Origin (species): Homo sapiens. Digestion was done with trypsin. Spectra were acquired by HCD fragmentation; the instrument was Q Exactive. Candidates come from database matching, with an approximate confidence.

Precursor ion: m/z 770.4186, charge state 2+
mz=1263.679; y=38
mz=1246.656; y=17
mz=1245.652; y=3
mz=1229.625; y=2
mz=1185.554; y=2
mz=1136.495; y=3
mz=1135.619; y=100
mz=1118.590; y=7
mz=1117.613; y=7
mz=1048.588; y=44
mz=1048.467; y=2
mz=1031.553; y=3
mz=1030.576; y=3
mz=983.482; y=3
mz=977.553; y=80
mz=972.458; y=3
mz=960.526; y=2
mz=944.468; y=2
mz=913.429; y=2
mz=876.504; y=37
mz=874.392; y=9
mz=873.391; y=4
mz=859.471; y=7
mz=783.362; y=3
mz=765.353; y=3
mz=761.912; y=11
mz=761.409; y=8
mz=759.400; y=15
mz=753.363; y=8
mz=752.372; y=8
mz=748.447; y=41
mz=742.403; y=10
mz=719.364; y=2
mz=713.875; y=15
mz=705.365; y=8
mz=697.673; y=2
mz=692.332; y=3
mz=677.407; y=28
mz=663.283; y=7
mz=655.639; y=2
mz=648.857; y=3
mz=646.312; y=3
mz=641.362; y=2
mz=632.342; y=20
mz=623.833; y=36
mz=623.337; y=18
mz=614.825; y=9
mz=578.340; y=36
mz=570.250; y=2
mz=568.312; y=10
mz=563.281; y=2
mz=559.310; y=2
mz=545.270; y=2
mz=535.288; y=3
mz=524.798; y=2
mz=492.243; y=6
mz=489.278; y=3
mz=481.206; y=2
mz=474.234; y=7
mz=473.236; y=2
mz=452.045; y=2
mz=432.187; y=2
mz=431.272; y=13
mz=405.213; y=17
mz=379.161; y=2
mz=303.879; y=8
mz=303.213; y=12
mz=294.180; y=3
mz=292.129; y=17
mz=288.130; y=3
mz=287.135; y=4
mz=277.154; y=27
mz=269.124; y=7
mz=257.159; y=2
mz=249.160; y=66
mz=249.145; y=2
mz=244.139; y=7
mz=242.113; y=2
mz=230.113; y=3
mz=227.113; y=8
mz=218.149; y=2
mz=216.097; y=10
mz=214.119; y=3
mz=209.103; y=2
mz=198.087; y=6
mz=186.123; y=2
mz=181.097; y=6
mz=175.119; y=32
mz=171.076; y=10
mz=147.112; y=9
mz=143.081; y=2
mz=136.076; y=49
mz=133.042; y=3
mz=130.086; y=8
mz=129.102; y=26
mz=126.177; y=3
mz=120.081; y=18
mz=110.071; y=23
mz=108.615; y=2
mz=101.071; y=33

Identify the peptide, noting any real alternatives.
1. LYQSATQAVFQKR	99%

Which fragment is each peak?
{"imm Q": 101.071, "imm F": 120.081, "imm Y": 136.076, "y1": 175.119, "internal QS-H2O": 198.087, "internal QS": 216.097, "internal TQ": 230.113, "a2": 249.160, "internal QK": 257.159, "internal QSA-H2O": 269.124, "b2": 277.154, "internal QSA": 287.135, "internal YQ": 292.129, "y2": 303.213, "internal YQS": 379.161, "b3": 405.213, "y3": 431.272, "b4-H2O": 474.234, "y8 2+": 489.278, "b4": 492.243, "y9 2+": 524.798, "a5": 535.288, "b5-H2O": 545.270, "y10-H2O 2+": 559.310, "b5": 563.281, "y10 2+": 568.312, "y4": 578.340, "y11-H2O 2+": 623.337, "y11-NH3 2+": 623.833, "y11 2+": 632.342, "b6-H2O": 646.312, "y5": 677.407, "y12-NH3 2+": 705.365, "y12 2+": 713.875, "y6": 748.447, "p-H2O 2+": 761.409, "p-H2O 2+ isotope": 761.912, "y7-NH3": 859.471, "y7": 876.504, "y8-NH3": 960.526, "y8": 977.553, "y9-H2O": 1030.576, "y9-NH3": 1031.553, "y9": 1048.588, "y10-H2O": 1117.613, "y10-NH3": 1118.590, "y10": 1135.619, "y11-NH3": 1246.656, "y11": 1263.679}

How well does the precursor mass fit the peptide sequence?
theoretical_mz=770.4175; error=+1.4 ppm.

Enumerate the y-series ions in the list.
y1, y2, y3, y4, y5, y6, y7, y8, y9, y10, y11 and y12.

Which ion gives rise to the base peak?
m/z 1135.619 is due to y10, that is, the last 10 residues (SATQAVFQKR), charge 1+.